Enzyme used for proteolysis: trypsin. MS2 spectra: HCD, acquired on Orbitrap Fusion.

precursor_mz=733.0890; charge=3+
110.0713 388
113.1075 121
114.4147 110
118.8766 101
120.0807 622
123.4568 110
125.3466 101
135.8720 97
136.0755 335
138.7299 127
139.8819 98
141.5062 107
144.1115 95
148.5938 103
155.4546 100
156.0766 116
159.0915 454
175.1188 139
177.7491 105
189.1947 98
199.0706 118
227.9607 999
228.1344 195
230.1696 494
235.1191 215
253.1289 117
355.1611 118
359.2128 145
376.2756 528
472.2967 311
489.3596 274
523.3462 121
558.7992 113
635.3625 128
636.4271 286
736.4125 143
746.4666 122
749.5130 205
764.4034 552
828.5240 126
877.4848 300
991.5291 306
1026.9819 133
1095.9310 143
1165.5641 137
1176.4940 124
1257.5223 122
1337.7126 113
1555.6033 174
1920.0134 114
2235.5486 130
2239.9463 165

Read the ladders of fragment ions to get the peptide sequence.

At charge 3+, a precursor m/z of 733.0890 gives a neutral mass of 2196.245 Da.

The y series is read from the C-terminus and starts from water plus a proton (19.018):
y1 376.2756: +357.2578 = K(+229.16)
y2 489.3596: +113.0840 = L/I
y3 636.4271: +147.0675 = F
y4 749.5130: +113.0859 = L/I
From: last y ion; to: whole peptide (MH+); difference: 1447.74 = a gap, left open

b series from the N-terminal end, starting value H+ (1.007):
b1 359.2128: +358.2055 = E with the terminal +229.16
b2 472.2967: +113.0839 = L/I
b3 635.3625: +163.0658 = Y
b4 764.4034: +129.0409 = E
b5 877.4848: +113.0814 = L/I
b6 991.5291: +114.0443 = N

From b 991.5291, y 749.5130 and the neutral mass: 457.22 = a gap, left open

What the steps support is [TMT6plex]-ELYELN<457.22>LFLK[TMT6plex]; they leave the rest open. Each L may be isoleucine.

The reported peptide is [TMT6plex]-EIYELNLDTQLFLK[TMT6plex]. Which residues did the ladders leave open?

457.22 Da is LDTQ, whose residues add up to 457.217.
The whole peptide comes to 2196.245 Da, against 2196.245 measured.

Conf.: 0.99
Assignments:
376.2756 y1
489.3596 y2
636.4271 y3
749.5130 y4
359.2128 b1
472.2967 b2
635.3625 b3
764.4034 b4
877.4848 b5
991.5291 b6
736.4125 a4
120.0807 imm F
136.0755 imm Y
230.1696 intact tag